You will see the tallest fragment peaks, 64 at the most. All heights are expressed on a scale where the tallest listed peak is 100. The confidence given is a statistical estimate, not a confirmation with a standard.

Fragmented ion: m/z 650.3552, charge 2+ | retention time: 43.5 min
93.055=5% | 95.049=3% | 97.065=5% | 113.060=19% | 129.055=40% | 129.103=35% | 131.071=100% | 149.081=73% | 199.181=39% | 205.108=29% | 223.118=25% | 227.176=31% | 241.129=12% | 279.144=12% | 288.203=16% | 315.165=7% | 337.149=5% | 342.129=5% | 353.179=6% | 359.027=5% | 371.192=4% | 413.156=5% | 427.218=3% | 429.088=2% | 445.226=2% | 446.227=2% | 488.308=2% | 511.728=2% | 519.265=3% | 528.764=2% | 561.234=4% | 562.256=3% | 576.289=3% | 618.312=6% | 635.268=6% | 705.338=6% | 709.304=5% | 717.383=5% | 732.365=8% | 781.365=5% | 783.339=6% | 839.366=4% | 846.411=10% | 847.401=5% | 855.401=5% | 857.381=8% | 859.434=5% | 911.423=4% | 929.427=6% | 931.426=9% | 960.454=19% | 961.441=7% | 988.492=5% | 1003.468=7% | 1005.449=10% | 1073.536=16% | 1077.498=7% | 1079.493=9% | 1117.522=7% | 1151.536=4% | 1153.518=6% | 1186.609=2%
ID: ILLNNNTNDLR [99%]
Modified residues: none | Elemental formula: C54H94N18O19 | Bond coverage: 7 of 10 | Residues the ladder does not order: T7-D9, L10-R11
Identified fragments:
a2: 199.181
b2: 227.176
y8: 960.454
y2: 288.203
y9: 1073.536
y7: 846.411
y6: 732.365
y5: 618.312
y10: 1186.609
y9-NH3++: 528.764

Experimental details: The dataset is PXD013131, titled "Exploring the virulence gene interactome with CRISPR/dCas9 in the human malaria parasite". Species: Plasmodium falciparum 3D7. Conditions of this sample: strain: 3D7. Protein cleavage by trypsin. Spectra were recorded on Q Exactive HF-X using HCD fragmentation.